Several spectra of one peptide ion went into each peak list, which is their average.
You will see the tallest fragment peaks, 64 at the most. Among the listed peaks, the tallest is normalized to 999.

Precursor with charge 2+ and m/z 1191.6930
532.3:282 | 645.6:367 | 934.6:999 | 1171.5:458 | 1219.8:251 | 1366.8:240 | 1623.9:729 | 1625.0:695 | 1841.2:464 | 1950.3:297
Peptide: (itraq8)-NILNGTVFREPIIC(cam)K(itraq8)
Probability correct: 90%
Cleavages seen: 6 of 14
Source protein: Cytosolic isocitrate dehydrogenase [NADP] (CICDH, Q9SRZ6)
Position in protein: 103-117
Taxon: Arabidopsis thaliana
Residues whose order the peaks leave open: N1-I2, G5-V7, R9-E10, P11-K15
Marked peaks:
* 934.6 = y5
* 1623.9 = y11
* 1625.0 = y11 isotope
* 645.6 = b3
* 532.3 = b2
* 1219.8 = y7
* 1366.8 = y8

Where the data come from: Source organism: Arabidopsis thaliana. The experiment used CID for fragmentation. MS2 resolution: low (0.5 m/z tolerance).